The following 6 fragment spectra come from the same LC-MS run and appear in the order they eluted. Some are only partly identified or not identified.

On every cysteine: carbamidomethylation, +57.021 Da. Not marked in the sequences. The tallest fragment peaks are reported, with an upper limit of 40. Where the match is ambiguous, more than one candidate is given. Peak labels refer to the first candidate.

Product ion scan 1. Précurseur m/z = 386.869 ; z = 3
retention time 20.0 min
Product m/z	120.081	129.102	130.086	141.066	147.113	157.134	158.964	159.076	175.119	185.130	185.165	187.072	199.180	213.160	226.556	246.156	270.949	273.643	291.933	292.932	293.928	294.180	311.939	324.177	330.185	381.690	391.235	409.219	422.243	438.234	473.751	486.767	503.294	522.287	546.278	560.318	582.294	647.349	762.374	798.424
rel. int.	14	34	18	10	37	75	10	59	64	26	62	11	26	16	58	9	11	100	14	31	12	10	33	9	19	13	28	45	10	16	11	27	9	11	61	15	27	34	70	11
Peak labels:
mz,ion
147.11,y1
294.18,y2
391.24,y3
422.24,y8^2
486.77,y9^2
522.29,y10^2
187.07,b2
129.10,y1-18
130.09,y1-17
159.08,a2
120.08,imm F
What it could be: {"DAERPAGAPFK": "99%"}
PTMs: none
Monoisotopic mass: 1157.5829 Da
Intensity explained: 22%
Bonds covered: 6 of 10
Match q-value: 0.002
Neutral mass: 1157.585 Da

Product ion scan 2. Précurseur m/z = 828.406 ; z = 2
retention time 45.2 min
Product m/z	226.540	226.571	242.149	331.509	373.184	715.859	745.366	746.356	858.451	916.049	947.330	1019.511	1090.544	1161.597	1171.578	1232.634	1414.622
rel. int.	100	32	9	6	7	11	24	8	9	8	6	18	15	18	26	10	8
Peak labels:
mz,ion
745.37,y7
373.18,y7^2
858.45,y8
1171.58,y11
242.15,b2
What it could be: {"IQENPSEIPTGSMPR": "90%"}
PTMs: none
Monoisotopic mass: 1654.7985 Da
Intensity explained: 24%
Bonds covered: 4 of 14
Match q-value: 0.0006
Neutral mass: 1654.797 Da

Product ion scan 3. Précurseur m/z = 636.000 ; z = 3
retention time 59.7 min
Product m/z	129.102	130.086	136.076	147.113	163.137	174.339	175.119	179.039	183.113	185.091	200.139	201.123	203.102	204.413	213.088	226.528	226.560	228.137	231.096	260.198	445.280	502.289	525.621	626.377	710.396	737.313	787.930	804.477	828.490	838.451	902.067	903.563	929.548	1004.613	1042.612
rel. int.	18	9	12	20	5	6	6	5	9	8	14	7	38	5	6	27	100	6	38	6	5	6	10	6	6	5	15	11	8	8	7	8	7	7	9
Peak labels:
mz,ion
147.11,y1
260.20,y2
804.48,y7
903.56,y8
1004.61,y9
787.93,y14^2
525.62,y14^3
838.45,y15^2
231.10,b2
129.10,y1-18
130.09,y1-17
213.09,b2-18
203.10,a2
What it could be: {"TETPDLNMTVTKDSLLK": "90%"}
PTMs: none
Monoisotopic mass: 1904.9765 Da
Intensity explained: 42%
Bonds covered: 7 of 16
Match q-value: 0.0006
Neutral mass: 1904.978 Da

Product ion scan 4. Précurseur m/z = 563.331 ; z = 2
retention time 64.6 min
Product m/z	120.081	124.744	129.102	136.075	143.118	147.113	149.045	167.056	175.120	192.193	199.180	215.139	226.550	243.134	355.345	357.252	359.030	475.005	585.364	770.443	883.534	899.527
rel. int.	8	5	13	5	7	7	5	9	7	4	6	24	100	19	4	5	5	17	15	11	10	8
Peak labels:
mz,ion
147.11,y1
585.36,y5
770.44,y7
883.53,y8
243.13,b2
129.10,y1-18
215.14,a2
What it could be: {"LEINAPLLDK": "90%"}
PTMs: none
Monoisotopic mass: 1124.6441 Da
Intensity explained: 33%
Bonds covered: 4 of 9
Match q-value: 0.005
Neutral mass: 1124.647 Da

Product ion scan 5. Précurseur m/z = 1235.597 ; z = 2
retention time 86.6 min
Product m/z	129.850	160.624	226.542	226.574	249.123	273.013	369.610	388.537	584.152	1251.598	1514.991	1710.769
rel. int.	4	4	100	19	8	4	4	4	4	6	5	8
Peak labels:
mz,ion
1251.60,y11
1710.77,y16
249.12,b2
What it could be: {"TFVELGLGGTDEPTTFTDEELAK": "60%"}
Neutral mass: 2469.179 Da

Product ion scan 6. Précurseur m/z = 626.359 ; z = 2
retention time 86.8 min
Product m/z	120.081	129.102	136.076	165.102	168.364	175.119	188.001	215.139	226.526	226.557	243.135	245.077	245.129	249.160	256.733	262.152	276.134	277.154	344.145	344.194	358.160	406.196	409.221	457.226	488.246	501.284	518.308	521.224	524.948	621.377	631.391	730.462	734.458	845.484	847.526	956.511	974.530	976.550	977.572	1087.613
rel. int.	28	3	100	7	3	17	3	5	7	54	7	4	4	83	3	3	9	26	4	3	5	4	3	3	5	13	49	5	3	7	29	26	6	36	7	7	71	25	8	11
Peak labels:
mz,ion
175.12,y1
409.22,y3
621.38,y5
734.46,y6
276.13,b2
1087.61,y9-17
120.08,imm F
What it could be: {"FQELLLVSFR": "90%"}
PTMs: none
Monoisotopic mass: 1250.7023 Da
Intensity explained: 12%
Bonds covered: 5 of 9
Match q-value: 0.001
Neutral mass: 1250.703 Da
Probable second peptide in the scan: YLEDVLPFVR (2+), giving b2 277.15, b3 406.20, y4 518.31, b4 521.22, y5 631.39, y6 730.46, y7 845.48, y8 974.53

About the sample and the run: The sample was prepared from Fomitopsis pinicola. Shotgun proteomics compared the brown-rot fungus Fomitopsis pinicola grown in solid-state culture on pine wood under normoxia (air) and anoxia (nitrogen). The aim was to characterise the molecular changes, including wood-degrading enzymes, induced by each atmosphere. Protein digestion was performed with trypsin. Run on Orbitrap Exploris 480.